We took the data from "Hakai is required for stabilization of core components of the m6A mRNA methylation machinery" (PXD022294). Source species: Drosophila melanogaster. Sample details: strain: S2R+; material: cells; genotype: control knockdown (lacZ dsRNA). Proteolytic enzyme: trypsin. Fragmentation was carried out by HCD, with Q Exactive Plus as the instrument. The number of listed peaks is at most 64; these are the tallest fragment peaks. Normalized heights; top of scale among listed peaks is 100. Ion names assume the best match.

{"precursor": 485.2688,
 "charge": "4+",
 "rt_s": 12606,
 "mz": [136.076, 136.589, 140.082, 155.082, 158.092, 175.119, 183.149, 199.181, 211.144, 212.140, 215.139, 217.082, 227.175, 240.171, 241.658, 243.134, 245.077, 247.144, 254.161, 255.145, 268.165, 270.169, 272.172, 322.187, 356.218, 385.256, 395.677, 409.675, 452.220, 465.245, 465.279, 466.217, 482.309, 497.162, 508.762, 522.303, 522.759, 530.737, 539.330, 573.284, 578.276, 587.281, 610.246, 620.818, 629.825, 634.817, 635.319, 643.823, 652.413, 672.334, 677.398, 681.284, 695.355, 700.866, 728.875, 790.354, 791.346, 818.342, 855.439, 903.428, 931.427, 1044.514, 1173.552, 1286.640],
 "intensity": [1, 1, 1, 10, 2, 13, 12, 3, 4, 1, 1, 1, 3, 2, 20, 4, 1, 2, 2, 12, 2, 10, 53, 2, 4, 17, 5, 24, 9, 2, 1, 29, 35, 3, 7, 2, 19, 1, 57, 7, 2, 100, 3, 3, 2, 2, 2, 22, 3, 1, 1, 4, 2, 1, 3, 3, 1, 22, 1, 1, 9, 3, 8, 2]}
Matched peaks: {"y2(2+)": 136.589, "internal GP": 155.082, "y1-NH3": 158.092, "y1": 175.119, "internal PI-CO": 183.149, "internal II-CO": 199.181, "internal PI": 211.144, "internal IE-CO": 215.139, "a2": 217.082, "internal II": 227.175, "y4(2+)": 241.658, "internal IE": 243.134, "b2": 245.077, "y2-H2O": 254.161, "y2-NH3": 255.145, "internal LGP": 268.165, "y5(2+)": 270.169, "y2": 272.172, "internal HLA": 322.187, "internal IIE": 356.218, "y3": 385.256, "b7(2+)": 409.675, "y4-NH3": 465.279, "b8(2+)": 466.217, "y4": 482.309, "b4": 497.162, "y5-NH3": 522.303, "b9(2+)": 522.759, "y5": 539.330, "b10-H2O(2+)": 578.276, "b10(2+)": 587.281, "b5": 610.246, "b11-H2O(2+)": 634.817, "b11-H2O(2+) isotope": 635.319, "b11(2+)": 643.823, "y6": 652.413, "b6": 681.284, "b13(2+)": 728.875, "b7": 818.342, "a8": 903.428, "b8": 931.427, "b9": 1044.514, "b10": 1173.552, "b11": 1286.640}
Rank 1: DEDHLAHIIELLGPIPR
Confidence: 99%
PTMs: none | Elemental formula: C87H140N24O26 | Matched intensity: 90% | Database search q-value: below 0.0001 | Neutral mass: 1937.046 Da | Order not fixed by the main ion series: D1-E2, D3-H4